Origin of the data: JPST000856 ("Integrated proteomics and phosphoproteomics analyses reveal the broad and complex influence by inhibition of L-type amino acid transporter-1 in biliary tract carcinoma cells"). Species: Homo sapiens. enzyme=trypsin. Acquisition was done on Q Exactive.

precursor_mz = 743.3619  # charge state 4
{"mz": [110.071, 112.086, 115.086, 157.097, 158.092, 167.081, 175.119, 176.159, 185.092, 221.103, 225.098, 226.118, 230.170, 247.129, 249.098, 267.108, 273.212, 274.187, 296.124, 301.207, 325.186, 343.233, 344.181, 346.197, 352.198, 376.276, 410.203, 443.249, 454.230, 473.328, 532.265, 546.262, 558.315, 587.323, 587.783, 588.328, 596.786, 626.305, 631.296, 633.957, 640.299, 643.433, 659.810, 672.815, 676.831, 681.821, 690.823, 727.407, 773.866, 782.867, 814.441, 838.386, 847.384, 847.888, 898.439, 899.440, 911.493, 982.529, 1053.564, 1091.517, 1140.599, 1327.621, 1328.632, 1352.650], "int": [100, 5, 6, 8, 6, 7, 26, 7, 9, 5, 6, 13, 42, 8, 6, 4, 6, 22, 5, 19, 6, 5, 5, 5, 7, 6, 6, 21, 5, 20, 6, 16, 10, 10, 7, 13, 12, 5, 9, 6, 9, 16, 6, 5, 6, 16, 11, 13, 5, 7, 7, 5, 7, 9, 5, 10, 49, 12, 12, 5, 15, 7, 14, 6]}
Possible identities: {"[+229.1629]-SRDESASETSTPSEHSAAPSPQVEVR": "99%"}
Chemical formula: C118[13C]4H197N36[15N]O49
Protein's organism: Homo sapiens
Residues whose order the peaks leave open: R2-D3, E4-E8, P12-S13, P21-E24
Ions assigned:
175.12,y_1+
274.19,y_2+
727.41,y_6+
814.44,y_7+
911.49,y_8+
982.53,y_9+
1053.56,y_10+
1140.60,y_11+
1327.62,y_25++
588.33,b_3+
1091.52,b_8+
546.26,b_8++
596.79,b_9++
640.30,b_10++
690.82,b_11++
782.87,b_13++
847.38,b_14++
158.09,y_1-NH3+
587.78,b_9-H2O++
631.30,b_10-H2O++
681.82,b_11-H2O++
773.87,b_13-H2O++
838.39,b_14-H2O++
157.10,int. PS-CO
167.08,int. PS-H2O
185.09,int. PS
225.10,int. HS
226.12,int. PQ
249.10,int. EH-H2O
267.11,int. EH
325.19,int. PQV
410.20,int. PSPQ
454.23,int. PQVE
110.07,imm(H)
112.09,imm(R-NH3)
230.17,intact tag
847.89,b_14++ 13C